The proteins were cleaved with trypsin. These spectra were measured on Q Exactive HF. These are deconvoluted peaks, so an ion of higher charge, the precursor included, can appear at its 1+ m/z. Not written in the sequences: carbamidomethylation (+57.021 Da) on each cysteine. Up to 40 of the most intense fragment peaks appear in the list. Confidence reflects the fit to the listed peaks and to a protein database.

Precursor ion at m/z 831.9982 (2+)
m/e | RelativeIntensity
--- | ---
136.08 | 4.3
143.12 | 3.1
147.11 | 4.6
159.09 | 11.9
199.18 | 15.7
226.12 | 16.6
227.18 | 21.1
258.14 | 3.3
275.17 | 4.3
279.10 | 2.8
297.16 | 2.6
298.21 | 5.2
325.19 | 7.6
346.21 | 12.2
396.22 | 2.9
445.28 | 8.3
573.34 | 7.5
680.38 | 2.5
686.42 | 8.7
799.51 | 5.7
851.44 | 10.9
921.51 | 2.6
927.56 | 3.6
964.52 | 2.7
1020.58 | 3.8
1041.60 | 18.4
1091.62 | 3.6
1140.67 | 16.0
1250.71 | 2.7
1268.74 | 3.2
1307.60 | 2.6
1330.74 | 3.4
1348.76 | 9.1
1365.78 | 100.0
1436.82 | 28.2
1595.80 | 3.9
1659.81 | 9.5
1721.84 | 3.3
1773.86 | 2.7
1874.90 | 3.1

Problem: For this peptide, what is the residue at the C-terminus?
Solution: Lysine, i.e. K.

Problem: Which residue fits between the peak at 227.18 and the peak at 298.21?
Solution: The spacing of 71.03 matches alanine (A), whose residue mass is 71.04.

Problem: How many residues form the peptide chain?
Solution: Peptide length = 15 residues.

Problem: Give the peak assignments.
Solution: 147.11 = y1 +K; 275.17 = y2 +Q; 346.21 = y3 +A; 445.28 = y4 +V; 573.34 = y5 +Q; 686.42 = y6 +L; 799.51 = y7 +L; 927.56 = y8 +Q; 1041.60 = y9 +N; 1140.67 = y10 +V; 1365.78 = y12 +PQ; 1436.82 = y13 +A; 227.18 = b2 +LI; 298.21 = b3 +A; 258.14 = y2-NH3; 1348.76 = y12-NH3; 199.18 = a2; 226.12 = int PQ; 297.16 = int APQ; 325.19 = int PQV; 396.22 = int APQV; 680.38 = int PQVNQL

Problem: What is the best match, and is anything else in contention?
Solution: LIAPQVNQLLQVAQK
Certainty: secure

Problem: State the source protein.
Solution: Probable transcriptional regulator SLK1 (SLK1, Q0WVM7), residues 356 to 370 (other genes whose proteins hold it: 6).

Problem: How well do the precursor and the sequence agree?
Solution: m/z (calc) = 831.9987; error = -0.6 ppm.